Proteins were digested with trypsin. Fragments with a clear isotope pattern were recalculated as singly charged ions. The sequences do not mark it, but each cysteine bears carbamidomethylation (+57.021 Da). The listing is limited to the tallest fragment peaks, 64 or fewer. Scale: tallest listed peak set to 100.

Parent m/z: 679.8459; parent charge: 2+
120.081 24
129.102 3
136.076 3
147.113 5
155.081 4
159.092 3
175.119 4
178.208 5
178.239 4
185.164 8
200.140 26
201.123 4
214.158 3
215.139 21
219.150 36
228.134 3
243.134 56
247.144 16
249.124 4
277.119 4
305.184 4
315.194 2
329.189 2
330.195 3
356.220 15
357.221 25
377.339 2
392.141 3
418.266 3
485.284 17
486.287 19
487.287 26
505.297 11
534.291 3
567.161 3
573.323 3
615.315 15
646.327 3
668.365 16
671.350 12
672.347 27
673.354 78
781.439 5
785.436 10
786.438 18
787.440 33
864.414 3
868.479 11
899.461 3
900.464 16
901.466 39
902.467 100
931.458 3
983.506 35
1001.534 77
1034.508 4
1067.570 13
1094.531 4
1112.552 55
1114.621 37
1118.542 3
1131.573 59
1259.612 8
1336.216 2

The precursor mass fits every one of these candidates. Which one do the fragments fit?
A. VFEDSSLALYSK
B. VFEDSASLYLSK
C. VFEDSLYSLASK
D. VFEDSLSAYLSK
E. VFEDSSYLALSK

C; VFEDSLYSLASK. How many b and y ions match? 7 for A, 7 for B, 11 for C, 8 for D and 8 for E.

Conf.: almost certain, 99%
Assignments:
1112.55: y(10)+
219.15: a(2)+
983.51: y(9)+
487.29: y(5)-H2O+
120.08: imm. F
668.37: y(6)+
247.14: b(2)+
868.48: y(8)+
505.30: y(5)+
1259.61: y(11)+
781.44: y(7)+
147.11: y(1)+
305.18: y(3)+
1094.53: y(10)-H2O+
129.10: y(1)-H2O+
136.08: imm. Y
418.27: y(4)+